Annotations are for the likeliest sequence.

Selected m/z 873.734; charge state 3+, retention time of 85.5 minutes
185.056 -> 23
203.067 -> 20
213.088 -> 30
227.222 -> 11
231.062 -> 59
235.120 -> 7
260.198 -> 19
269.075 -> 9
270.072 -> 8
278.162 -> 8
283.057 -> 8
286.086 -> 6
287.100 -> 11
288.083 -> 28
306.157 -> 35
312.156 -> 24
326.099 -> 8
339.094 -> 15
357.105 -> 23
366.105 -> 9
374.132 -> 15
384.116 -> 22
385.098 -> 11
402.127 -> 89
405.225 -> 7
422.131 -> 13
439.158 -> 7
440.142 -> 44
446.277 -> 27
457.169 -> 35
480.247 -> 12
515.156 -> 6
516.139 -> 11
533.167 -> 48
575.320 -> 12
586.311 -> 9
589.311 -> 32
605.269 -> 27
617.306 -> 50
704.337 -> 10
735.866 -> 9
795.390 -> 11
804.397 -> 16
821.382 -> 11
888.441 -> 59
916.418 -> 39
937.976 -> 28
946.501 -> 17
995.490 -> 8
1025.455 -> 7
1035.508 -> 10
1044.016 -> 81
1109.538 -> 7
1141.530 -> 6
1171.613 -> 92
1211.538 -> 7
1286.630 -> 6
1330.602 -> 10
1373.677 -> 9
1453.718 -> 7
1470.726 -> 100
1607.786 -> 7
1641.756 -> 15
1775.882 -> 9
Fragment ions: 1470.73 = y(13), 1171.61 = y(10), 402.13 = b(4), 1044.02 = y(19)++, 231.06 = b(2), 888.44 = y(16)++, 617.31 = internal-PDVPAH, 533.17 = b(5), 306.16 = internal-PAH, 213.09 = internal-PD, 288.08 = b(3), 937.98 = y(17)++, 446.28 = y(3), 605.27 = internal-PAHPSD, 312.16 = internal-PDV, 384.12 = b(4)-H2O, 203.07 = a(2), 260.20 = y(2), 946.50 = y(8), 804.40 = y(14)++, 374.13 = a(4), 480.25 = internal-PDVPA, 575.32 = y(4), 287.10 = internal-DGN, 385.10 = b(4)-NH3, 795.39 = y(14)-H2O++, 516.14 = b(5)-NH3, 1035.51 = y(19)-NH3++, 1373.68 = y(12), 586.31 = y(10)++, 1775.88 = y(16), 735.87 = y(13)++, 270.07 = b(3)-H2O, 995.49 = y(18)++, 1607.79 = y(14), 235.12 = internal-HP, 1109.54 = y(20)++, 405.23 = internal-VPAH, 1286.63 = y(11), 515.16 = b(5)-H2O
Peptide candidates:
- DDGNMPDVPAHPSDPQGSNLEWLK (99%)
Mods: none; Molecular formula: C112H167N31O40S; Theoretical neutral mass: 2618.1707 Da; Matched intensity: 74%; Cleavages seen: 16 of 23; Source protein: NADH dehydrogenase [ubiquinone] 1 alpha subcomplex subunit 3 (ndufa3, A0A8M1N1B6); Location: 58-81; Species: Danio rerio

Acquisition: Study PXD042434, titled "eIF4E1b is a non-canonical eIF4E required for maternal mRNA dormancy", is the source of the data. The biological material was derived from Danio rerio. Protease used: trypsin. The spectra were recorded with HCD fragmentation.